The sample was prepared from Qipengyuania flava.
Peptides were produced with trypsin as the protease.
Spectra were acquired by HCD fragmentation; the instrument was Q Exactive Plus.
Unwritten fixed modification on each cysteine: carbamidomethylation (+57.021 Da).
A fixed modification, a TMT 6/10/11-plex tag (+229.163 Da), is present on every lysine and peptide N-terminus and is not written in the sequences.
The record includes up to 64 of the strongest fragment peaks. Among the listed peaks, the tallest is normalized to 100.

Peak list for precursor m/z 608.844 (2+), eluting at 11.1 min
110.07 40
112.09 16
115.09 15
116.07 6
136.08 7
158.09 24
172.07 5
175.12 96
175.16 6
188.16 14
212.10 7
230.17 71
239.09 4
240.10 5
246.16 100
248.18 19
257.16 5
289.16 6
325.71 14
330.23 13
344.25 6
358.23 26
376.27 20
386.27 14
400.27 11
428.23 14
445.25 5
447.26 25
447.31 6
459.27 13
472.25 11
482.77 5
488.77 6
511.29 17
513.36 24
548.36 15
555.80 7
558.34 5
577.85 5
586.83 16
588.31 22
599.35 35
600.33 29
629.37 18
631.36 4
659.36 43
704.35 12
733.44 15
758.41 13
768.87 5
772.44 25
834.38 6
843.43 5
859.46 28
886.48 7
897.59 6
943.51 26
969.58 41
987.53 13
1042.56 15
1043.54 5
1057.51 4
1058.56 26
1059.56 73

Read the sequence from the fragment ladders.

For the precursor at m/z 608.844 in charge state 2+, the neutral mass is 1215.673 Da.

y ions: C-terminus first, starting mass water plus a proton (19.018):
y1 175.12: +156.10 = R
y ion 445.25: +270.13 = a gap that fits N + R (order open)
y ion 558.34: +113.09 = L/I
y ion 629.37: +71.03 = A
y ion 758.41: +129.04 = E
y ion 859.46: +101.05 = T
Subtracting the last y ion from MH+: 357.22 = Q with the terminal +229.16

Reading the b ions from the N-terminus, with a proton (1.007) as the start:
b1 358.23: +357.22 = Q with the terminal +229.16
b2 459.27: +101.04 = T
b3 588.31: +129.04 = E
b4 659.36: +71.05 = A
b5 772.44: +113.08 = L/I
b6 886.48: +114.04 = N
b7 943.51: +57.03 = G
Remainder from the last b ion to MH+ minus water: 255.16 = a gap that fits R + V (order open)

The complement of y 175.12 lies 99.06 from b 943.51: V

Matched peptide: QTEALNGVR. Calculated mass: 1215.677 Da. The masses do not tell L from I, so that choice is not read from the ladders.

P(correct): 0.99
Annotation:
y1	175.12
y4	445.25
y5	558.34
y6	629.37
y7	758.41
y8	859.46
b1	358.23
b2	459.27
b3	588.31
b4	659.36
b5	772.44
b6	886.48
b7	943.51
b8	1042.56
y1-NH3	158.09
y2-NH3	257.16
y4-NH3	428.23
a1	330.23
a4	631.36
precursor-NH3++	600.33
immonium R-NH3	112.09
intact tag	230.17